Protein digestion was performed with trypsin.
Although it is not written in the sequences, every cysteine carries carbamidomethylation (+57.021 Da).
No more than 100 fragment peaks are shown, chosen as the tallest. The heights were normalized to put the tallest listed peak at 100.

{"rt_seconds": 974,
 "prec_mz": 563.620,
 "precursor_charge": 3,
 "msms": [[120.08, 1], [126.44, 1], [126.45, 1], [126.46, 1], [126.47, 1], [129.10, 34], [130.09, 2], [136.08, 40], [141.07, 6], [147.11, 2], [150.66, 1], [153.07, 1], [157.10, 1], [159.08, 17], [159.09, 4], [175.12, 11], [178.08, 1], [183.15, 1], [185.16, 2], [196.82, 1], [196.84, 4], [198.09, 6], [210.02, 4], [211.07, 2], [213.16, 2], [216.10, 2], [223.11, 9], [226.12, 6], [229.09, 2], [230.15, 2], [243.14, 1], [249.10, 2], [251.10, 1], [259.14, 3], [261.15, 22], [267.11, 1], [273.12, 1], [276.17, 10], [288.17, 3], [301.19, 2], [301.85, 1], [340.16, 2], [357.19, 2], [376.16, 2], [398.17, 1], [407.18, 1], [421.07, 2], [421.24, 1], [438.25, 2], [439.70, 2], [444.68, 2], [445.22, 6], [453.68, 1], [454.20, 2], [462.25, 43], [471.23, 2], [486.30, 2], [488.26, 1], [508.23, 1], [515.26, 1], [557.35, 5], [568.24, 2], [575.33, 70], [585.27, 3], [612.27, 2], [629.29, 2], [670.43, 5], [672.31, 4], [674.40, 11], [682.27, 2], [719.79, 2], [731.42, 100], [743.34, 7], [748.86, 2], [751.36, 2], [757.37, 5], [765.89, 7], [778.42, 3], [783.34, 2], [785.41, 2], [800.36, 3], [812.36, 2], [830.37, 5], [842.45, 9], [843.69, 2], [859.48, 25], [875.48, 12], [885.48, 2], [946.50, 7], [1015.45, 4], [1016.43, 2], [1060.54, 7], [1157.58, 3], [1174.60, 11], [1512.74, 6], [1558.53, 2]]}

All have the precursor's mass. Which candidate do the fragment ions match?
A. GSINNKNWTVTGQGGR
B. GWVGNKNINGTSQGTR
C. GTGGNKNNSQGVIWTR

(C)

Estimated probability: 99%
What each peak is: 129.10 internal GV-CO, 141.07 b2-H2O+, 157.10 internal GV, 159.08 b2+, 159.09 imm(W), 175.12 y1+, 185.16 internal VI-CO, 198.09 b3-H2O+, 213.16 internal VI, 216.10 b3+, 229.09 internal NN, 243.14 internal NK, 259.14 y2-NH3+, 273.12 b4+, 276.17 y2+, 288.17 y4++, 357.19 internal NKN, 407.18 b9-NH3++, 421.24 y7-H2O++, 445.22 y3-NH3+, 462.25 y3+, 471.23 internal NKNN, 508.23 b11++, 515.26 b6+, 575.33 y4+, 612.27 b7-NH3+, 629.29 b7+, 674.40 y5+, 731.42 y6+, 743.34 b8+, 748.86 b15-H2O++, 757.37 y14-NH3++, 765.89 y14++, 812.36 b9-H2O+, 830.37 b9+, 842.45 y7-NH3+, 859.48 y7+, 946.50 y8+, 1015.45 b11+, 1060.54 y9+, 1157.58 y10-NH3+, 1174.60 y10+, 1512.74 y14-H2O+